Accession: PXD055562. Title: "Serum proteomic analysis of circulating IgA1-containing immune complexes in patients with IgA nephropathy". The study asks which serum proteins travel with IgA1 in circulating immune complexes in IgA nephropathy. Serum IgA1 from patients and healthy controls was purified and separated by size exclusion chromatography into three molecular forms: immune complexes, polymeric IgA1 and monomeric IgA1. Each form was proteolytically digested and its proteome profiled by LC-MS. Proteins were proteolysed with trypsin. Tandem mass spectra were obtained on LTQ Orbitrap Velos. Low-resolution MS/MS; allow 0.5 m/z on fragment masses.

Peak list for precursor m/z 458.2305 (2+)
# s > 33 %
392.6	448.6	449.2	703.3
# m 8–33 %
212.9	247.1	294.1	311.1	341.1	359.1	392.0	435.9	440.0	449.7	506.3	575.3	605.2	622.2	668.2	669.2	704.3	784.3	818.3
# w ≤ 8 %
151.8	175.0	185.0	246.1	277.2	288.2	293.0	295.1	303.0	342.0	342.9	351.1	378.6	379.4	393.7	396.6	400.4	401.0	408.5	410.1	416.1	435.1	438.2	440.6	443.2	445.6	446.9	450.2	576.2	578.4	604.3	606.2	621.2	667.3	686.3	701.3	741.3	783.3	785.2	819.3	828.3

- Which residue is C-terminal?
  The residue is arginine (R).

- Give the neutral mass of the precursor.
  With 1.00728 as the proton mass, (m/z − 1.00728) × 2 = 914.446 Da.

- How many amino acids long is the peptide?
  Length: 8 residues.

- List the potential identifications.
  PDQDTAIR (98%)

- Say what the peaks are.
  449.2 (precursor-H2O^2); 703.3 (y6); 212.9 (b2); 575.3 (y5); 818.3 (y7); 341.1 (b3); 359.1 (y3); 704.3 (y6 13C); 741.3 (b7); 175.0 (y1); 185.0 (a2); 576.2 (y5 13C); 686.3 (y6-NH3); 438.2 (b4-H2O); 443.2 (y4-NH3); 819.3 (y7 13C)

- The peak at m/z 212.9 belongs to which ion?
  The signal at m/z 212.9 is annotated b2: the first 2 residues (PD), charge 1+.

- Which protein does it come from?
  Immunoglobulin heavy constant mu (IGHM, P01871), residues 216 to 223; it is shared, with other genes numbering 1.